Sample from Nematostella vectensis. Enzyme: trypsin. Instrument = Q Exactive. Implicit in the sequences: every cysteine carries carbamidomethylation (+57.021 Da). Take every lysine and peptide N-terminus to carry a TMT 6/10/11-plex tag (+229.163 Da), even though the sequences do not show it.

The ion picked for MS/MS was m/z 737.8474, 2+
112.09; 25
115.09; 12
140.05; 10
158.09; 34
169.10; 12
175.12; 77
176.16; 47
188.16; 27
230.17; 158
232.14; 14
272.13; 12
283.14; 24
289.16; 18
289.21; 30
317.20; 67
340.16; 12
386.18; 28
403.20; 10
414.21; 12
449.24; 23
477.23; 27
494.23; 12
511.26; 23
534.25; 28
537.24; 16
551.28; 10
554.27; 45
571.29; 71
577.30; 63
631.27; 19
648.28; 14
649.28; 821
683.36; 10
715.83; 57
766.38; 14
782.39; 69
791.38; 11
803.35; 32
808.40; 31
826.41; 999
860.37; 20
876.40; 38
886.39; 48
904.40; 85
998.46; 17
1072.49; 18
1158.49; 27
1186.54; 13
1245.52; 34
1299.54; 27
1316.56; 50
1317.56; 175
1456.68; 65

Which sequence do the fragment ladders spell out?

A neutral mass of 1473.680 Da follows from the precursor at m/z 737.8474 with charge 2+.

The y-ion series, read from the C-terminus, with a start of 19.018 (water plus a proton):
y1 175.12: +156.10 = R
y2 232.14: +57.02 = G
y3 289.16: +57.02 = G
y4 403.20: +114.04 = N
y6 571.29: +168.09 = maybe A + P; order not shown
y? 826.41: +255.12 = residues left unassigned
y? 998.46: +172.05 = maybe D + G; order not shown
y? 1158.49: +160.03 = C(+57.02)
MH+ exceeds the last y ion by 316.20, corresponding to S with the terminal +229.16

b series (read from the N-terminus; start 1.007, a proton):
b1 317.20: +316.19 = S with the terminal +229.16
b2 477.23: +160.03 = C(+57.02)
b3 534.25: +57.02 = G
b4 649.28: +115.03 = D
b6 803.35: +154.07 = maybe G + P; order not shown
b7 904.40: +101.05 = T
b9 1072.49: +168.09 = maybe A + P; order not shown
b10 1186.54: +114.05 = N
The whole peptide (MH+ - H2O) lies 270.14 above the last b ion, matching maybe N + R; order not shown

Putting the steps together: SCGD[154.07 Da]T[168.09 Da]NGGR. This is not a full sequence.

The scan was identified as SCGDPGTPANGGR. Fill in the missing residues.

154.07 Da is PG, whose residues add up to 154.074.
168.09 Da is PA, whose residues add up to 168.090.
The whole peptide comes to 1473.683 Da, against 1473.680 measured.

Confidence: 99%
Assigned peaks: 112.09 = immonium R-NH3; 158.09 = y1-NH3; 169.10 = int(PA); 175.12 = y1; 230.17 = tag ion; 232.14 = y2; 272.13 = y3-NH3; 283.14 = int(PAN); 289.16 = y3; 289.21 = a1; 317.20 = b1; 340.16 = int(PANG); 386.18 = y4-NH3; 403.20 = y4; 449.24 = a2; 477.23 = b2; 534.25 = b3; 554.27 = y6-NH3; 571.29 = y6; 631.27 = b4-H2O; 649.28 = b4; 803.35 = b6; 808.40 = y9-H2O; 826.41 = y9; 876.40 = a7; 886.39 = b7-H2O; 904.40 = b7; 998.46 = y11; 1072.49 = b9; 1158.49 = y12; 1186.54 = b10